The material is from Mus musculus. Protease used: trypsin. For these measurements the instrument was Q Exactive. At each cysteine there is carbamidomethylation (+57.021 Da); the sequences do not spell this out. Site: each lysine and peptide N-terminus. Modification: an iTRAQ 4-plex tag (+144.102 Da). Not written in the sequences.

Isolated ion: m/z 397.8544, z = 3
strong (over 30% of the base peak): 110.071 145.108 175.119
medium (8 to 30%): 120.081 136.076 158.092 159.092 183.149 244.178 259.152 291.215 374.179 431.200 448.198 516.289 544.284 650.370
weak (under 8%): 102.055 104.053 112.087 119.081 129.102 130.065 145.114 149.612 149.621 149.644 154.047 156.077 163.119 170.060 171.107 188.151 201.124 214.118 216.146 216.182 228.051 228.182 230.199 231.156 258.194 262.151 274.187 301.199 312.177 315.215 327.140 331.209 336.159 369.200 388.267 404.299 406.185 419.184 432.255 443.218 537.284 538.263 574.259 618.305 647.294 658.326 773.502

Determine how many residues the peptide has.
Residue count: 9.

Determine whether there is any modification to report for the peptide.
No modification to report.

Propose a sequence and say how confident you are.
GMDLGMMHR [probable]

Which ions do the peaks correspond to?
104.053 immonium M | 110.071 immonium H | 112.087 immonium R-NH3 | 145.108 cleaved tag | 158.092 y1-NH3+ | 175.119 y1+ | 312.177 y2+ | 443.218 y3+ | 448.198 b3+ | 574.259 y4+ | 618.305 b5+